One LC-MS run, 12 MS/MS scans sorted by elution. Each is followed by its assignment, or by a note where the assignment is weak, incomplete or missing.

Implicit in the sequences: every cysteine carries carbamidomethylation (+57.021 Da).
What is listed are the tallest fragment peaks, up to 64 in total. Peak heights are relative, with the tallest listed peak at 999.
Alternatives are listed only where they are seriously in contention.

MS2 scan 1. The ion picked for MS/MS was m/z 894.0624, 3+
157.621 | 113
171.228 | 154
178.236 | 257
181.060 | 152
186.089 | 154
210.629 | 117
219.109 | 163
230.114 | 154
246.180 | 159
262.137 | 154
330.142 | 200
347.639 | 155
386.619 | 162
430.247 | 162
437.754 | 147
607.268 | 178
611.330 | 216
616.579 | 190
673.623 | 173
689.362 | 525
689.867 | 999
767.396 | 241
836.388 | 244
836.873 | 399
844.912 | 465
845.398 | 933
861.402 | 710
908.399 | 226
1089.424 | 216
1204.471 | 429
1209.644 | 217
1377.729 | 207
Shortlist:
1. SGGQDKGSQEDDPAASQRPPS[+79.9663]NSGVK with an M+1 precursor [30%]
2. SGGQDKGSQEDDPAASQRPPSNS[+79.9663]GVK with an M+1 precursor [25%]
3. SGGQDKGSQEDDPAAS[+79.9663]QRPPSNSGVK with an M+1 precursor [5%]
The fragments leave the site open.
Fragment annotation (top candidate): 246.180: y2 | 330.142: b4 | 1089.424: b11 | 1204.471: b12 | 767.396: y8-H3PO4 | 1209.644: y12-H3PO4 | 1377.729: y14-H3PO4 | 689.362: y14-H3PO4++ | 230.114: internal-AAS | 611.330: internal-PAASQR | 689.867: y14-H3PO4++ 13C

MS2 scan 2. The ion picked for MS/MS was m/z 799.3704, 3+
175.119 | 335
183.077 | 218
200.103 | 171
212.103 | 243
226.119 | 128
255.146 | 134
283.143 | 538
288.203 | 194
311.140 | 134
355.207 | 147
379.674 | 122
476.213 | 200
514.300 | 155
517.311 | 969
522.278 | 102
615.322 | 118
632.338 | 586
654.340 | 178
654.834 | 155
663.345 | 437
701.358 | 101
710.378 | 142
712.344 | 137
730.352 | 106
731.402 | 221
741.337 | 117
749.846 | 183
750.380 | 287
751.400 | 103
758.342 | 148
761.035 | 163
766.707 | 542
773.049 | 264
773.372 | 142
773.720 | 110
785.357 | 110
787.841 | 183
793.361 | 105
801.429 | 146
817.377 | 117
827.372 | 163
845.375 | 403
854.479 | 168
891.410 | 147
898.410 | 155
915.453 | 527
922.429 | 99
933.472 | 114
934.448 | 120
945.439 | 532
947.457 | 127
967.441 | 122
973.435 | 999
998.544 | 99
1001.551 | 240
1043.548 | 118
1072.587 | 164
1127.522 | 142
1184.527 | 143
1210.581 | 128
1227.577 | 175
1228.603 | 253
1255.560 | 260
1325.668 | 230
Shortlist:
1. GMMRPNASQPGGAKDSVN[+0.9840]GT[+79.9663]LAR [90%]
Fragment annotation: 175.119: y1 | 898.410: y8 | 476.213: b4 | 758.342: b7 | 379.674: b7++ | 845.375: b8 | 973.435: b9 | 1184.527: b12 | 1255.560: b13 | 749.846: b15++ | 793.361: b16++ | 915.453: y9-H3PO4 | 1043.548: y10-H3PO4 | 522.278: y10-H3PO4++ | 1325.668: y14-H3PO4 | 663.345: y14-H3PO4++ | 827.372: b8-H2O | 741.337: b15-NH3++ | 891.410: b18-H2O++ | 730.352: a7 | 817.377: a8 | 945.439: a9 | 1227.577: a13 | 766.707: parent-H3PO4+++ | 212.103: internal-PGG

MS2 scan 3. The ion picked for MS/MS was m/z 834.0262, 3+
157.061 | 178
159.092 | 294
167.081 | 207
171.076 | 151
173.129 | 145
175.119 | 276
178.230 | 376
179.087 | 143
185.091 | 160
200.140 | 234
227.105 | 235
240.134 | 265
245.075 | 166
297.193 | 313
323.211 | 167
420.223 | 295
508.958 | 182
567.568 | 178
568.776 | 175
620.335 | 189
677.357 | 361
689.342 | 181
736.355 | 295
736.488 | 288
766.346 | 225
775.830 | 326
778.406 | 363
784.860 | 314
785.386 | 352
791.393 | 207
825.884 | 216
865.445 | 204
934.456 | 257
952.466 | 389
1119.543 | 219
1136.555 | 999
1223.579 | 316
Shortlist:
1. S[+79.9663]NSTETLS[+79.9663]PAKSPSSSTGSIASSR with an M+1 precursor [25%]
2. SNS[+79.9663]TETLS[+79.9663]PAKSPSSSTGSIASSR with an M+1 precursor [15%]
3. SNST[+79.9663]ETLS[+79.9663]PAKSPSSSTGSIASSR with an M+1 precursor [15%]
4. SNSTET[+79.9663]LS[+79.9663]PAKSPSSSTGSIASSR with an M+1 precursor [5%]
The fragments leave the site open.
Fragment annotation (top candidate): 175.119: y1 | 420.223: y4 | 620.335: y6 | 677.357: y7 | 778.406: y8 | 865.445: y9 | 952.466: y10 | 1136.555: y12 | 568.776: y12++ | 1223.579: y13 | 934.456: y10-H2O | 1119.543: y12-NH3 | 167.081: internal-SP-H2O | 185.091: internal-SP | 200.140: internal-AK | 297.193: internal-PAK

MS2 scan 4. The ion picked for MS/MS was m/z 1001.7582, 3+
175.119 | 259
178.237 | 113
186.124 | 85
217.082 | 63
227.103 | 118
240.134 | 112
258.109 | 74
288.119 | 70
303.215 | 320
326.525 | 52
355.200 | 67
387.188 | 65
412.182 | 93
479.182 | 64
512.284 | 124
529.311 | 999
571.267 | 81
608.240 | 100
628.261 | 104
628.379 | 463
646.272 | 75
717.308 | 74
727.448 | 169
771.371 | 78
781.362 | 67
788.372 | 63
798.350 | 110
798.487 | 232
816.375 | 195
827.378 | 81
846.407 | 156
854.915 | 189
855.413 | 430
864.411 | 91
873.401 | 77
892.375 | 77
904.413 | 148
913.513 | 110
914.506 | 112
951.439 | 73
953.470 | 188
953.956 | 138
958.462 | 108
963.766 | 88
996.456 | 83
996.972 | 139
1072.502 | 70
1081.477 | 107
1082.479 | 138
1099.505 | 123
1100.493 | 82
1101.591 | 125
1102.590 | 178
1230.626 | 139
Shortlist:
1. EN[+0.9840]GKS[+79.9663]EAVGPEPGS[+79.9663]SGEETSDAVVPEKR [90%]
Fragment annotation: 175.119: y1 | 303.215: y2 | 529.311: y4 | 628.379: y5 | 727.448: y6 | 798.487: y7 | 913.513: y8 | 1101.591: y10 | 1230.626: y11 | 512.284: y4-NH3 | 412.182: b4-H2O | 628.261: b6-H3PO4 | 1081.477: b11-H3PO4 | 217.082: a2 | 186.124: internal-GK | 227.103: internal-PE | 355.200: internal-PEK | 1082.479: b11-H3PO4 13C

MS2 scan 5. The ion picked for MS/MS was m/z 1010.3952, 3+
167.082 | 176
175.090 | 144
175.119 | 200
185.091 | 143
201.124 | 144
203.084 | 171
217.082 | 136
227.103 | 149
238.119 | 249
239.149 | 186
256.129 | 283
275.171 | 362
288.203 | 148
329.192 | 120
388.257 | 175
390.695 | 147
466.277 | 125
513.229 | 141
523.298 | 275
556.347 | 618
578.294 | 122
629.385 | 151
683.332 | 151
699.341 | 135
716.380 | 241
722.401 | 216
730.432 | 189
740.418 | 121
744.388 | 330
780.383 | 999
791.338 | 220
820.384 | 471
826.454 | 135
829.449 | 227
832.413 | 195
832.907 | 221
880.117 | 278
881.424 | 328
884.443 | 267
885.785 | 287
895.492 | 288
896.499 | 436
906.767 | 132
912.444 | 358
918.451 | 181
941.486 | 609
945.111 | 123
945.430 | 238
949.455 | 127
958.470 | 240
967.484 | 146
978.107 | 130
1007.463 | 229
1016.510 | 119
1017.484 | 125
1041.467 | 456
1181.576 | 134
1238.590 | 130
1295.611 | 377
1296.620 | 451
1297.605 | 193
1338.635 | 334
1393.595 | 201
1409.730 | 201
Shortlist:
1. VRPYIAEGES[+79.9663]DT[+79.9663]DS[+79.9663]DLCTPCGPPPR [80%]
Fragment annotation: 175.119: y1 | 466.277: y4 | 523.298: y5 | 683.332: y6 | 780.383: y7 | 390.695: y7++ | 881.424: y8 | 1041.467: y9 | 629.385: b5 | 829.449: b7 | 239.149: b2-NH3

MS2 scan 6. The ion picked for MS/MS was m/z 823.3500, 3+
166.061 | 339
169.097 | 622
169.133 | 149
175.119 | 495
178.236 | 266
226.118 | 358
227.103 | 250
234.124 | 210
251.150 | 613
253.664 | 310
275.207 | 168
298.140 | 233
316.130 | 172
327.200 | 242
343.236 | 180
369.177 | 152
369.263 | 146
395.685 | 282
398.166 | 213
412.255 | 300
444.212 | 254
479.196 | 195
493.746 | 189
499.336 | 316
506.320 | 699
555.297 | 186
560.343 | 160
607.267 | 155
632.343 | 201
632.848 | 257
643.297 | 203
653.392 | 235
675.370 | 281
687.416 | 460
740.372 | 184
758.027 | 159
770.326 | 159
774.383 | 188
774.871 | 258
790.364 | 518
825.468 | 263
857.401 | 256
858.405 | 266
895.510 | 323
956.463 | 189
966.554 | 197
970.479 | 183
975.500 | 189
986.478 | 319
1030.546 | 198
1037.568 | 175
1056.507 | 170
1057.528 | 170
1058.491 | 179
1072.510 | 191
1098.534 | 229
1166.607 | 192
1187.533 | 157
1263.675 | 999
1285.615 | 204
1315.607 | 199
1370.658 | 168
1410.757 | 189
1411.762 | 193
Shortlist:
1. RGHYEFPVVDDLS[+79.9663]S[+79.9663]GDTKER with an M+1 precursor [50%]
2. RGHYEFPVVDDLS[+79.9663]SGDT[+79.9663]KER with an M+1 precursor [20%]
The fragments leave the site open.
Fragment annotation (top candidate): 175.119: y1 | 643.297: b5 | 790.364: b6 | 395.685: b6++ | 444.212: b7++ | 986.478: b8 | 493.746: b8++ | 1315.607: b11

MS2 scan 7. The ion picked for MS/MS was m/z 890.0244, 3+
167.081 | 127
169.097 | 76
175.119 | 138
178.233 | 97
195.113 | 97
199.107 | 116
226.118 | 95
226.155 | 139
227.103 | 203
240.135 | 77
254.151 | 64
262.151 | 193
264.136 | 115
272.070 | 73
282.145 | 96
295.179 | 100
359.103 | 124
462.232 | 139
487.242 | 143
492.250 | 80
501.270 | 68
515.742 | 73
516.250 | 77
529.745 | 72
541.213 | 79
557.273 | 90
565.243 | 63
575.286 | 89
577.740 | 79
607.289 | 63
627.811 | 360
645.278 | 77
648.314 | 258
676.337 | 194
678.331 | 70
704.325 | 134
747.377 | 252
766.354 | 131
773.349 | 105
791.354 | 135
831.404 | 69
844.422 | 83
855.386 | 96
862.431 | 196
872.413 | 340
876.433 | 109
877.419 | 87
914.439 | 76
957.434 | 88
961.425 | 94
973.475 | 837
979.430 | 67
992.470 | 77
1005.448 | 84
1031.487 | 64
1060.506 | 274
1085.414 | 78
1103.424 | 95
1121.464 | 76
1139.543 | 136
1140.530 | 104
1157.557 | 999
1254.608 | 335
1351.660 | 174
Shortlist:
1. ECSLS[+79.9663]PKS[+79.9663]TS[+79.9663]PPPSPEVWAESR [35%]
2. ECS[+79.9663]LS[+79.9663]PKSTS[+79.9663]PPPSPEVWAESR [15%]
3. ECSLS[+79.9663]PKST[+79.9663]S[+79.9663]PPPSPEVWAESR [10%]
4. ECS[+79.9663]LS[+79.9663]PKS[+79.9663]TSPPPSPEVWAESR [10%]
The fragments leave the site open.
Fragment annotation (top candidate): 175.119: y1 | 262.151: y2 | 462.232: y4 | 648.314: y5 | 747.377: y6 | 876.433: y7 | 973.475: y8 | 487.242: y8++ | 1060.506: y9 | 1157.557: y10 | 1254.608: y11 | 627.811: y11++ | 1351.660: y12 | 676.337: y12++ | 1139.543: y10-H2O | 1140.530: y10-NH3 | 957.434: y17-H3PO4++ | 272.070: b2-H2O | 359.103: b3-H2O | 195.113: internal-PP | 199.107: internal-PE-CO | 226.155: internal-PK | 227.103: internal-PE | 264.136: internal-PPS-H2O | 282.145: internal-PPS

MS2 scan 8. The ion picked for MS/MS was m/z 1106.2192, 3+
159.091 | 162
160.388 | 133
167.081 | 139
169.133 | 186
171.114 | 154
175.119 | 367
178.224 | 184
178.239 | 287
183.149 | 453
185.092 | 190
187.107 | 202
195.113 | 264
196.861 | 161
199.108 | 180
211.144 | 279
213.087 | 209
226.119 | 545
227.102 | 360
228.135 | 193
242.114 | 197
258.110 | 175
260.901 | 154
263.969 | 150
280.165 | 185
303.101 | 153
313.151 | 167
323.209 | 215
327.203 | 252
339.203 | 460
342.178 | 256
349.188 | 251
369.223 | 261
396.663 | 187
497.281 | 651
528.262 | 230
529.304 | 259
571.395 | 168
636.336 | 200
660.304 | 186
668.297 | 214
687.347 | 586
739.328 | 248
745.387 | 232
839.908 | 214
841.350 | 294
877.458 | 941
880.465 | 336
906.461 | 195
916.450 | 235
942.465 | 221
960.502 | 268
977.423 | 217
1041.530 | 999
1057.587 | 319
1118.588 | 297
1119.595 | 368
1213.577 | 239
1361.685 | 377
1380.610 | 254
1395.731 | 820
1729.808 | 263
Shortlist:
1. LNNLS[+79.9663]PASHLASSSPPPGLPSGLPSGLPSGSPSR with an M+1 precursor [50%]
2. LNNLSPASHLASSS[+79.9663]PPPGLPSGLPSGLPSGSPSR with an M+1 precursor [15%]
3. LNNLSPASHLAS[+79.9663]SSPPPGLPSGLPSGLPSGSPSR with an M+1 precursor [10%]
4. LNNLSPASHLASS[+79.9663]SPPPGLPSGLPSGLPSGSPSR with an M+1 precursor [5%]
The fragments leave the site open.
Fragment annotation (top candidate): 175.119: y1 | 687.347: y7 | 1041.530: y11 | 1395.731: y15 | 880.465: y19++ | 228.135: b2 | 342.178: b3 | 1361.685: b14-H3PO4 | 960.502: b20-H3PO4++ | 242.114: internal-PSG | 349.188: internal-PPPG

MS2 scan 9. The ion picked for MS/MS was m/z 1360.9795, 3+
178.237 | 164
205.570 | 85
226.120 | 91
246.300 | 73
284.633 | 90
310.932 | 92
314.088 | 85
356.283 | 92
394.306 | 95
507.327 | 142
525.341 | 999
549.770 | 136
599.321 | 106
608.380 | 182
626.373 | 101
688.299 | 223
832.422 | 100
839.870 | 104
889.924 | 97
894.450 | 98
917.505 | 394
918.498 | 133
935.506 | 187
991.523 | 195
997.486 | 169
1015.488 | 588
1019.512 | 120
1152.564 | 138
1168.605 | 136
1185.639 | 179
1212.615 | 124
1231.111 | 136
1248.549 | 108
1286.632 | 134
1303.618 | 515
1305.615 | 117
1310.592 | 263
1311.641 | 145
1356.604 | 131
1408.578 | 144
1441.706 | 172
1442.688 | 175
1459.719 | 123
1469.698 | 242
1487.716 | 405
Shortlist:
1. IPQEPRPSPEGDPSPPPPPTPMSALVPDT[+79.9663]PPDT[+79.9663]PPALK with an M+1 precursor [55%]
Fragment annotation: 525.341: y5 | 1015.488: y9 | 1408.578: y12 | 1303.618: b12 | 1487.716: b14 | 889.924: b17++ | 1442.688: b28++ | 608.380: y6-H3PO4 | 917.505: y9-H3PO4 | 997.486: y9-H2O | 549.770: y10-H3PO4++ | 1310.592: y12-H3PO4 | 1469.698: b14-H2O | 832.422: b16-H2O++ | 1459.719: a14 | 226.120: internal-PQ | 599.321: internal-PMSALV

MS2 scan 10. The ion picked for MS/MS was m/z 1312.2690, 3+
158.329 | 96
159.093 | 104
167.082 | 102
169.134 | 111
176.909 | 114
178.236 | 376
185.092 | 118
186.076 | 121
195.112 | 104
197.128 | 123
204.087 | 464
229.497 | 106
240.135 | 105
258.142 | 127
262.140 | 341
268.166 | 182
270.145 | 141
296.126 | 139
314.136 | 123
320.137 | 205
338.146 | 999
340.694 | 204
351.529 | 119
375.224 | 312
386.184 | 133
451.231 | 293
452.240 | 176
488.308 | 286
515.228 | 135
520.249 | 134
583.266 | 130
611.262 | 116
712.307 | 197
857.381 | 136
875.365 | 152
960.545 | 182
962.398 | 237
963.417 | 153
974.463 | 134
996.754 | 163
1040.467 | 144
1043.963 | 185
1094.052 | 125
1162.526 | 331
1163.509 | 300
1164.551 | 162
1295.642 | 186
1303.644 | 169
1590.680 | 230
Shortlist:
1. AEHICTYSLSPSELPVASVEKDS[+79.9663]PES[+79.9663]PFEVIIDK with an M+1 precursor [35%]
2. AEHICTYSLSPS[+79.9663]ELPVASVEKDSPES[+79.9663]PFEVIIDK with an M+1 precursor [20%]
3. AEHICTYSLSPS[+79.9663]ELPVASVEKDS[+79.9663]PESPFEVIIDK with an M+1 precursor [10%]
4. AEHICTYSLSPSELPVAS[+79.9663]VEKDSPES[+79.9663]PFEVIIDK with an M+1 precursor [10%]
The fragments leave the site open.
Fragment annotation (top candidate): 262.140: y2 | 375.224: y3 | 488.308: y4 | 960.545: y8 | 338.146: b3 | 451.231: b4 | 611.262: b5 | 712.307: b6 | 875.365: b7 | 962.398: b8 | 1162.526: b10 | 320.137: b3-H2O | 583.266: a5 | 268.166: internal-PVA | 296.126: internal-PSE-H2O | 314.136: internal-PSE

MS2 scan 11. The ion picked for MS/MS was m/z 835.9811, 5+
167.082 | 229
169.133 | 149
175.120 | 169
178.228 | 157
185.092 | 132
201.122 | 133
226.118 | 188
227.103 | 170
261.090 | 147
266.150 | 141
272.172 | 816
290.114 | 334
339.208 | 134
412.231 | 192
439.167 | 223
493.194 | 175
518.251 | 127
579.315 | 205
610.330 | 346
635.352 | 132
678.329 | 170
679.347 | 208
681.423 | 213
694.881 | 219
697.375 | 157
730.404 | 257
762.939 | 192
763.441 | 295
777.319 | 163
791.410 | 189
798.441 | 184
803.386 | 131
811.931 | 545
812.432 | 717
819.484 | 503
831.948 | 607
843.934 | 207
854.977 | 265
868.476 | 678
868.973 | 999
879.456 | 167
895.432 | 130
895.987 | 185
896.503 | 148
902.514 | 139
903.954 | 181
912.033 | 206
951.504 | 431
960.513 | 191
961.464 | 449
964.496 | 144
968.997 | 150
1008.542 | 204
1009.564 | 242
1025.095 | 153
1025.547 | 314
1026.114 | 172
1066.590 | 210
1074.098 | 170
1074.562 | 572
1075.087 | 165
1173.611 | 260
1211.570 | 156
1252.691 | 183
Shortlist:
1. RLS[+79.9663]LQLPILHHAYLPSIGGVDASCVS[+79.9663]PCVS[+79.9663]PTAS[+79.9663]PR [75%]
2. RLS[+79.9663]LQLPILHHAYLPSIGGVDAS[+79.9663]CVSPCVS[+79.9663]PTAS[+79.9663]PR [10%]
The fragments leave the site open.
Fragment annotation (top candidate): 175.120: y1 | 272.172: y2 | 439.167: y3 | 678.329: b5 | 791.410: b6 | 694.881: b11++ | 730.404: b12++ | 811.931: b13++ | 868.476: b14++ | 579.315: b14+++ | 960.513: b16++ | 697.375: b18+++ | 1074.098: b19++ | 412.231: y4-H3PO4 | 610.330: y6-H3PO4 | 777.319: y7-H3PO4 | 339.208: b3-H3PO4 | 681.423: b12-H3PO4++ | 762.939: b13-H3PO4++ | 819.484: b14-H3PO4++ | 951.504: b16-H2O++ | 1008.542: b17-NH3++ | 1025.095: b19-H3PO4++ | 763.441: b13-H3PO4++ 13C | 812.432: b13++ 13C | 868.973: b14++ 13C

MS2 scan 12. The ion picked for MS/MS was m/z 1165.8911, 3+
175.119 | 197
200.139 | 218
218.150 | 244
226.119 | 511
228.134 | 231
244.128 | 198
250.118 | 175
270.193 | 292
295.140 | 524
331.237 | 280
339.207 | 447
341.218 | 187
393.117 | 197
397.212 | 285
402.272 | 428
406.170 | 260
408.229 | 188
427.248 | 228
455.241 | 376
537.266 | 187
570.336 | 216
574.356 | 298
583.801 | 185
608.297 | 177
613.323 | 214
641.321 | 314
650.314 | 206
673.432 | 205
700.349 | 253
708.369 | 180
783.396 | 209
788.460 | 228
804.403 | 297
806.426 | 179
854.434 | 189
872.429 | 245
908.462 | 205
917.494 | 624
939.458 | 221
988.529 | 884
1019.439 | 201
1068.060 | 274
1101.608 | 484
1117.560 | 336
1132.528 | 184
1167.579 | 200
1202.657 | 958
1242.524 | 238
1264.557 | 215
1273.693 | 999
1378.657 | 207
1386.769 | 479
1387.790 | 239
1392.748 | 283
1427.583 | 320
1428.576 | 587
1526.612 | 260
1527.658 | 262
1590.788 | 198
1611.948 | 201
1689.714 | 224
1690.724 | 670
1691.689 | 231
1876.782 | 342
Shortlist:
1. RLSNVS[+79.9663]SSGS[+79.9663]INLLES[+79.9663]PQLATLAEDVTAALAK [20%]
2. RLSNVSS[+79.9663]SGS[+79.9663]INLLES[+79.9663]PQLATLAEDVTAALAK [15%]
3. RLSNVSSS[+79.9663]GS[+79.9663]INLLES[+79.9663]PQLATLAEDVTAALAK [15%]
4. RLSNVS[+79.9663]SS[+79.9663]GSINLLES[+79.9663]PQLATLAEDVTAALAK [10%]
The fragments leave the site open.
Fragment annotation (top candidate): 218.150: y2 | 331.237: y3 | 402.272: y4 | 574.356: y6 | 673.432: y7 | 788.460: y8 | 917.494: y9 | 988.529: y10 | 1101.608: y11 | 1202.657: y12 | 1273.693: y13 | 1386.769: y14 | 270.193: b2 | 570.336: b5 | 200.139: y2-H2O | 339.207: b3-H2O | 1264.557: b12-H3PO4 | 1590.788: b30-H3PO4++ | 226.119: internal-TAA-H2O | 244.128: internal-TAA | 341.218: internal-INL | 393.117: internal-S[+79.9663]PQ

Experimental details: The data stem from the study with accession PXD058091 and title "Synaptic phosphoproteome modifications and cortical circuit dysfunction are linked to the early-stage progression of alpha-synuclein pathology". Sample from Mus musculus. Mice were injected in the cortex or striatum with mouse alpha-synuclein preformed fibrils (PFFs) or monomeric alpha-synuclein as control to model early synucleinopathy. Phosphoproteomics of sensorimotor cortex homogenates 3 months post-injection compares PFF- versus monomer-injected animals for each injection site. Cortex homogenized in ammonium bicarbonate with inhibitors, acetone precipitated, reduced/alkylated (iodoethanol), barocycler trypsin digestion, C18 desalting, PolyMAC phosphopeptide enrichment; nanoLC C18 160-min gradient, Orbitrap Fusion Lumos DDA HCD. Sample details: strain: C57; material: sensorimotor cortex homogenate; treatment: monomeric alpha-synuclein (control); time: 3 months post-injection; extract: phosphopeptide enrichment (PolyMAC). The enzyme used for digestion was trypsin. These are HCD spectra acquired on Orbitrap Fusion Lumos.